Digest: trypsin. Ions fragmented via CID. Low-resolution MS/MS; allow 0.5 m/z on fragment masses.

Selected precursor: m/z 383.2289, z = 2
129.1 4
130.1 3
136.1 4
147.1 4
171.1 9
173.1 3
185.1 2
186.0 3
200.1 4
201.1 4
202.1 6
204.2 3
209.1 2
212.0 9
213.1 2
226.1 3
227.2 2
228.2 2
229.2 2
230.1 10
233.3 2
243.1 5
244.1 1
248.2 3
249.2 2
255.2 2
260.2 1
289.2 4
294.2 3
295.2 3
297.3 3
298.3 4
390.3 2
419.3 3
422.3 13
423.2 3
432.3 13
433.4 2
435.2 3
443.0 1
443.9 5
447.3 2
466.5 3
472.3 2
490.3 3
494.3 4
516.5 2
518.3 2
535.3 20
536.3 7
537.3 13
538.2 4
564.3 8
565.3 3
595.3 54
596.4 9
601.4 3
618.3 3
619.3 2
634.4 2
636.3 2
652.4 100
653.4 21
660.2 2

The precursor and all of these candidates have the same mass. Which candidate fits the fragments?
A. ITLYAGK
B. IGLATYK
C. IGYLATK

Choice C, IGYLATK.

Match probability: 0.99
Fragment annotation:
129.1	y1-H2O
136.1	Imm-Y
147.1	y1
171.1	b2
230.1	y2-H2O
248.2	y2
432.3	y4
433.4	y4 isotope
447.3	b4
490.3	a5
595.3	y5
596.4	y5 isotope
652.4	y6
653.4	y6 isotope